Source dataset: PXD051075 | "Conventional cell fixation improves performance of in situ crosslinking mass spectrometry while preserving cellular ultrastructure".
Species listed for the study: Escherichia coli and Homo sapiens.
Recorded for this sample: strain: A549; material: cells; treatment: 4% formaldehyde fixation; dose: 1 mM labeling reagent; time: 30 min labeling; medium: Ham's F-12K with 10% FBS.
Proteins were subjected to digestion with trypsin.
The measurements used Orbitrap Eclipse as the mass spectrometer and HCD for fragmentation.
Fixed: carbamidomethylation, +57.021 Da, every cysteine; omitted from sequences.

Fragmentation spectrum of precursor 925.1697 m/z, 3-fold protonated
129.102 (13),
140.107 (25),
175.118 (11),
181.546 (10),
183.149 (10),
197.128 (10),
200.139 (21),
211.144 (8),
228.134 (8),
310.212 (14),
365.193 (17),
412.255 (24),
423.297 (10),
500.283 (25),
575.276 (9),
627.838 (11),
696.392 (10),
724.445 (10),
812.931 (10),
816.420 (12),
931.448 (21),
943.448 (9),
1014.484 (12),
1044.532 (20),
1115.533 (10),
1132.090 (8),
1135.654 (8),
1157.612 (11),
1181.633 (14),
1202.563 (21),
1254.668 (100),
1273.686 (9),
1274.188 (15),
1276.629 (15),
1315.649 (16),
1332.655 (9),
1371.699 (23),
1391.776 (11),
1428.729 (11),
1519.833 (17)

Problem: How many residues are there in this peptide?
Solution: Residue count: 25.

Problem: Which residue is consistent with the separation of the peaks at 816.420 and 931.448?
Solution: The step is 115.028; aspartate (D) has residue mass 115.027 and matches it.

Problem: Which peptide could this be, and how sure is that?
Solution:
#1 NIK(prop)VGRPSNIGQAQPIIDQLAEEAR 0.90

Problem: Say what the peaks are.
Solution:
mz,ion
175.118,y1+
183.149,internal PI-CO
200.139,a2+
211.144,internal PI
228.134,b2+
412.255,b3+
575.276,y5+
627.838,y11++
696.392,b13++
724.445,b6+
816.420,y7+
931.448,y8+
1044.532,y9+
1132.090,y21++
1135.654,b10+
1157.612,y10+
1181.633,y22++
1254.668,y11+
1273.686,y23++
1274.188,y23++ 13C
1391.776,b13+
1519.833,b14+

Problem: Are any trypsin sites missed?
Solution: It has none.

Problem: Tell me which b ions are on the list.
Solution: b2, b3, b6, b10, b13 and b14.

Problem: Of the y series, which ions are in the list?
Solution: y1, y5, y7, y8, y9, y10, y11, y21, y22 and y23.